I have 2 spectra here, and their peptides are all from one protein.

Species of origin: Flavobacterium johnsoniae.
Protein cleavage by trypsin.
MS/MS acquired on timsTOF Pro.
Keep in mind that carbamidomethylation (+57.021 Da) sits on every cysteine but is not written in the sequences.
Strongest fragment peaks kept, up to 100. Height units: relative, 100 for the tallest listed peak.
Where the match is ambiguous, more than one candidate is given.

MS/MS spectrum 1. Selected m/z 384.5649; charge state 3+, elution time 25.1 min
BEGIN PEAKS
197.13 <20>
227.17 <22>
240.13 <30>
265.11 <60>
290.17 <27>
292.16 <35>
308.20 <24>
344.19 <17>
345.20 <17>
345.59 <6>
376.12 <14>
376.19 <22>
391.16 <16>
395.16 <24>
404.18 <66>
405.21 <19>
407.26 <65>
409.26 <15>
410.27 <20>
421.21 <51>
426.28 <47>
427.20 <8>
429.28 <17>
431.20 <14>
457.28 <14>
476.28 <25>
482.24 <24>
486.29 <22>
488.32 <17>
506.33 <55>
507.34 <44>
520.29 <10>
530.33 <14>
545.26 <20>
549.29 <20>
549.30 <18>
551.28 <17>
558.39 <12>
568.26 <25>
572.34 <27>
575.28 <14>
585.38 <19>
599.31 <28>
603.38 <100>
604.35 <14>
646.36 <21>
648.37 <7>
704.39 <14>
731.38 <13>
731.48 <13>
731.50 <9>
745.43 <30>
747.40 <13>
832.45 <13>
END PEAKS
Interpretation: KYEKPVFLK (98%)
Explained peaks:
407.26  y3
506.33  y4
603.38  y5
731.48  y6
292.16  b2
421.21  b3
549.30  b4
646.36  b5
745.43  b6
488.32  y4-H2O
404.18  b3-NH3
344.19  PVF internal
457.28  PVFL internal

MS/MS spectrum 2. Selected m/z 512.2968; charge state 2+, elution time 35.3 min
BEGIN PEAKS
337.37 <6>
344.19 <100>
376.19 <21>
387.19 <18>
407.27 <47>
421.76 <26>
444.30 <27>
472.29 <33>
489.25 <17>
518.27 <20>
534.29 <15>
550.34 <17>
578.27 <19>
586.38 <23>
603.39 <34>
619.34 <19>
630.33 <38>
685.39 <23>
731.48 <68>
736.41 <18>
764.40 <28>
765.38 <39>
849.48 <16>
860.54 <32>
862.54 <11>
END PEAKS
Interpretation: YEKPVFLK (99%)
Explained peaks:
407.27  y3
603.39  y5
731.48  y6
860.54  y7
518.27  b4
764.40  b6
421.76  y7-H2O^2
736.41  a6
472.29  KPVF internal

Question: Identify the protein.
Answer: Outer membrane receptor proteins, mostly Fe transport (SAMN05444388_113112, A0A1M5UEQ7).

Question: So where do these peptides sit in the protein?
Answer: KYEKPVFLK (72-80), YEKPVFLK (73-80).

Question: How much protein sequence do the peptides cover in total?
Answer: Of 920 residues, they cover 9 (1%).